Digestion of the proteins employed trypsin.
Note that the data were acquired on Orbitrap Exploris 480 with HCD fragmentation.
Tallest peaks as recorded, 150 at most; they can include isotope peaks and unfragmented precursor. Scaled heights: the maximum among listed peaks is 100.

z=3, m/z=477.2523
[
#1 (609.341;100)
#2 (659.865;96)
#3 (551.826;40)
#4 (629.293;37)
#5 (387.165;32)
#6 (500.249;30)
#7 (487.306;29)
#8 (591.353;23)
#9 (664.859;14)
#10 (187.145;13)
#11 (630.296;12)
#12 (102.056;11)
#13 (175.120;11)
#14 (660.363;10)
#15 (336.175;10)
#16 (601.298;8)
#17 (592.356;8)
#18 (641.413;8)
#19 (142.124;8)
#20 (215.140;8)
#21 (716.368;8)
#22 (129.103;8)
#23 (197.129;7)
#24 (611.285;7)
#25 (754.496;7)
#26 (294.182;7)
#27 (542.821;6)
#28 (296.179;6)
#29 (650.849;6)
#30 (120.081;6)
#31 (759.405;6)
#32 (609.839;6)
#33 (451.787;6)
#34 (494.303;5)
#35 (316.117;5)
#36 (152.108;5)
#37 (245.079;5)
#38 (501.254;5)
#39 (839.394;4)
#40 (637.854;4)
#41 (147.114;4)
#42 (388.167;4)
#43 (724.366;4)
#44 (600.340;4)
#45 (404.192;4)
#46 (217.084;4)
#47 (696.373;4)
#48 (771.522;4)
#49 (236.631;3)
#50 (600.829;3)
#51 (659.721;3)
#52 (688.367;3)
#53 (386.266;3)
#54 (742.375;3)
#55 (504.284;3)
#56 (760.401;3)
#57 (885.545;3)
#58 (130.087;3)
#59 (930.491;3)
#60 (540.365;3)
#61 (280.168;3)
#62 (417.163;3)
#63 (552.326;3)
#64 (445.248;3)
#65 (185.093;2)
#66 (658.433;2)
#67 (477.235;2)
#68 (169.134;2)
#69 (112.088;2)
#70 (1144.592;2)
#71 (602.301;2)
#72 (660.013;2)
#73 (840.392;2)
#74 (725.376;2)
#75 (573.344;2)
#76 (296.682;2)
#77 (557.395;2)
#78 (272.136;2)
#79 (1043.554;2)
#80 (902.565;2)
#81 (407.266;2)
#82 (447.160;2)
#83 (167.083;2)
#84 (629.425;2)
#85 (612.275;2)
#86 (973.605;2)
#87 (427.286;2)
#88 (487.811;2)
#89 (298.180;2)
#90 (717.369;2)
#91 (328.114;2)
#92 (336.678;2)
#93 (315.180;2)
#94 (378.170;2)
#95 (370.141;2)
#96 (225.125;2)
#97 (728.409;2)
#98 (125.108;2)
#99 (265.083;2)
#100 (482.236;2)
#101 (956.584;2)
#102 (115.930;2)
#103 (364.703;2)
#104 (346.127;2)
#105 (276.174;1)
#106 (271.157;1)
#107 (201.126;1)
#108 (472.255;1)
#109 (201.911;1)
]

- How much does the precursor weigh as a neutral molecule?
  It is 1428.735 Da, since (m/z − 1.00728) × 3 gives that value.

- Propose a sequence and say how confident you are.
  RDDIELN(-nh3)PSLFK
Assignment confidence: strong

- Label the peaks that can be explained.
  * 102.056 = immonium E
* 112.088 = immonium R-NH3
* 120.081 = immonium F
* 129.103 = y1-H2O
* 130.087 = y1-NH3
* 147.114 = y1
* 272.136 = b2
* 276.174 = y2-H2O
* 280.168 = internal-PSL-H2O
* 294.182 = y2
* 296.179 = y5 2+
* 296.682 = y5 2+ M+1
* 298.180 = internal-PSL
* 336.175 = y6-NH3 2+
* 336.678 = y6-NH3 2+ M+1
* 370.141 = b3-NH3
* 387.165 = b3
* 388.167 = b3 M+1
* 407.266 = y3
* 445.248 = internal-PSLF
* 472.255 = a4
* 482.236 = b4-H2O
* 494.303 = y4
* 500.249 = b4
* 501.254 = b4 M+1
* 573.344 = y5-H2O
* 591.353 = y5
* 592.356 = y5 M+1
* 601.298 = a5
* 602.301 = a5 M+1
* 611.285 = b5-H2O
* 612.275 = b5-NH3
* 629.293 = b5
* 630.296 = b5 M+1
* 688.367 = y6
* 724.366 = b6-H2O
* 725.376 = b6-H2O M+1
* 742.375 = b6
* 839.394 = b7
* 840.392 = b7 M+1
* 930.491 = y8